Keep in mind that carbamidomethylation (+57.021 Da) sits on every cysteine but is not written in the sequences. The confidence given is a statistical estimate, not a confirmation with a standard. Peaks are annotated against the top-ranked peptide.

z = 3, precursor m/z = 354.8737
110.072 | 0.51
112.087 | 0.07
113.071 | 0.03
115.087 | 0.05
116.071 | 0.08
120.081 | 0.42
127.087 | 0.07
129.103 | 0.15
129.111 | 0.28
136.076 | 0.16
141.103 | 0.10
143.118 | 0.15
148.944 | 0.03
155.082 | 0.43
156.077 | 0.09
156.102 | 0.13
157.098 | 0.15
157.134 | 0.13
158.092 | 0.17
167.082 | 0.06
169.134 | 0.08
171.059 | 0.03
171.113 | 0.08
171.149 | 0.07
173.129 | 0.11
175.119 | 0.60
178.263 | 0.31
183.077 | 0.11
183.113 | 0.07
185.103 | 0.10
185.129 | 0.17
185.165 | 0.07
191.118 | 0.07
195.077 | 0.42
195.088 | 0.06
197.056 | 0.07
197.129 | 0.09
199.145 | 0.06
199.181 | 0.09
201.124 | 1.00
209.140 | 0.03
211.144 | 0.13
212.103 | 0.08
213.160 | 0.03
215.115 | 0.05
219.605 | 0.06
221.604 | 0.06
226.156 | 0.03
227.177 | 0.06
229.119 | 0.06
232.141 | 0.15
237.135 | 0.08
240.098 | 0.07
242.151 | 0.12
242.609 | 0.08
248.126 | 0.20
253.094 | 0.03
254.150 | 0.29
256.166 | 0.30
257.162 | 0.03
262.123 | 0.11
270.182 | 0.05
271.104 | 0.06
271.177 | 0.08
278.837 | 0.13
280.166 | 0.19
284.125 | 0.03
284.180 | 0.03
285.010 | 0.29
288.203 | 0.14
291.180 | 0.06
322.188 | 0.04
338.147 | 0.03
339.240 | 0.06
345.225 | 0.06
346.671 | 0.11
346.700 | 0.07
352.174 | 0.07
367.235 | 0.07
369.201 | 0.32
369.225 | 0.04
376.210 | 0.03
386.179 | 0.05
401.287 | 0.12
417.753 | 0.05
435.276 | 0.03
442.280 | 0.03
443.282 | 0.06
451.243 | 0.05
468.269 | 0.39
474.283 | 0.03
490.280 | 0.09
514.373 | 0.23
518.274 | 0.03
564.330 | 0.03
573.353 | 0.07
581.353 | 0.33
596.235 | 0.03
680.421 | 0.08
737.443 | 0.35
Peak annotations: 175.119 y1 | 232.141 y2 | 369.201 y3 | 185.103 y3 2+ | 468.269 y4 | 581.353 y5 | 291.180 y5 2+ | 680.421 y6 | 737.443 y7 | 369.225 y7 2+ | 417.753 y8 2+ | 278.837 y8 3+ | 229.119 b2 | 158.092 y1-NH3 | 215.115 y2-NH3 | 352.174 y3-NH3 | 451.243 y4-NH3 | 564.330 y5-NH3 | 201.124 a2 | 254.150 internal-PGV | 270.182 internal-GVI | 367.235 internal-IPGV | 110.072 imm(H) | 112.087 imm(R-NH3)
Interpretation: DIPGVIVHGR [99%]
Chemical formula: C47H79N15O13
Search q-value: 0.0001
Protein's organism: Rhizobium etli

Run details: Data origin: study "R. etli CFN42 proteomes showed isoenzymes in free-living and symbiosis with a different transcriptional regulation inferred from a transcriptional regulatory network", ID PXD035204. Sampled organism(s): Rhizobium etli CFN 42. Sample conditions: strain: CFN42; material: free-living cells; setting: free-living culture; time: 6 h growth; medium: minimal medium with ammonium chloride and succinate. Protein cleavage by trypsin. Measured on LTQ (HCD).